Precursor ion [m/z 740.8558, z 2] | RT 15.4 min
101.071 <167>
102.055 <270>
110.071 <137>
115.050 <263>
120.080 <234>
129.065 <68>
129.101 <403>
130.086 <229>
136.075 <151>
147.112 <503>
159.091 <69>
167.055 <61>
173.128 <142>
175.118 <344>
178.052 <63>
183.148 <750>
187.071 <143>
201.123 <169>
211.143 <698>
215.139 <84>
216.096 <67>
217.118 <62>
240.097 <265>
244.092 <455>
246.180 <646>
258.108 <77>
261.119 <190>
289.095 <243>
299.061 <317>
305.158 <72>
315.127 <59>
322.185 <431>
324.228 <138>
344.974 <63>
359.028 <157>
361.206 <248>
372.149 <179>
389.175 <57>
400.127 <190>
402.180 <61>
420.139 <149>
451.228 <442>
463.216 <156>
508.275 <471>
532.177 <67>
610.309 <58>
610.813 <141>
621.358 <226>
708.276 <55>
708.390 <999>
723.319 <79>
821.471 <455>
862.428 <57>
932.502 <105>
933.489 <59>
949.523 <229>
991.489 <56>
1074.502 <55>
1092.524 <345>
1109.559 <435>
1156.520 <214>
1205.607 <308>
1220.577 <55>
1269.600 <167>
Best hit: GGEQC[+57.0215]QISIFDVK (confidence 99%)
Mods: carbamidomethylation on C5 | Monoisotopic mass: 1479.7028 Da | Precursor error: -3.9 ppm | Bonds covered: 11 of 12 | Source protein: Calcium-transporting ATPase PAT1 (patA, P54678) | Position in protein: 173-185 | Protein's organism: Dictyostelium discoideum | Order taken from the database: none
Assignments: {"708.390": "y6", "246.180": "y2", "147.112": "y1", "508.275": "y4", "244.092": "b3", "821.471": "y7", "1109.559": "y9", "129.101": "y1-H2O", "1092.524": "y9-NH3", "102.055": "Imm-E", "240.097": "internal EQ-H2O", "115.050": "b2", "361.206": "y3", "289.095": "internal QC[+57.0215]", "120.080": "Imm-F", "130.086": "y1-NH3", "949.523": "y8", "621.358": "y5", "372.149": "b4", "201.123": "internal IS", "101.071": "Imm-Q", "463.216": "internal SIFD", "187.071": "internal GE", "173.128": "internal IS-CO", "932.502": "y8-NH3", "258.108": "internal EQ", "532.177": "b5", "216.096": "a3", "402.180": "internal C[+57.0215]QI", "315.127": "internal GEQ", "610.309": "y10-H2O++"}

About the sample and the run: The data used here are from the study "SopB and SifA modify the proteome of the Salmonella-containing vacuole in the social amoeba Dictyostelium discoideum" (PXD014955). Organisms in this study: Dictyostelium discoideum and Salmonella enterica subsp. enterica serovar Typhimurium str. 14028S. Experimental condition: fraction: gel slice 2. Digestion protease: trypsin. Which instrument and fragmentation? Q Exactive and HCD.